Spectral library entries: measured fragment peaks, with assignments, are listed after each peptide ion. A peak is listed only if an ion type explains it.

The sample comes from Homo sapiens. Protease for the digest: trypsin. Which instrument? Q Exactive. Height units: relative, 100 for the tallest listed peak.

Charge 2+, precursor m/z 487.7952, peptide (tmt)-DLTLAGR
* 559.328; 100 [b3]
* 630.393; 93 [y6]
* 345.197; 63 [b1]
* 672.412; 61 [b4]
* 175.119; 58 [y1]
* 458.281; 55 [b2]
* 158.092; 40 [y1-NH3]
* 230.170; 35 [cleaved tag]
* 743.449; 28 [b5]
* 541.318; 26 [b3-H2O]
* 215.114; 25 [y2-NH3]
* 517.308; 20 [y5]
* 286.151; 18 [y3-NH3]
* 644.417; 16 [a4]
* 112.087; 16 [imm R-NH3]
* 654.402; 16 [b4-H2O]
* 430.285; 15 [a2]
* 416.261; 12 [y4]
* 215.139; 11 [LT internal]
* 531.333; 11 [a3]
* 800.467; 10 [b6]
* 232.140; 10 [y2]
* 303.177; 9 [y3]
* 399.235; 7 [y4-NH3]
* 478.789; 7 [precursor-H2O 2+]
* 612.380; 6 [y6-H2O]
* 715.456; 5 [a5]
* 197.128; 4 [LT-H2O internal]
* 185.128; 3 [LA internal]
* 157.108; 3 [y1-H2O]
* 286.176; 2 [TLA internal]
Reliability: confident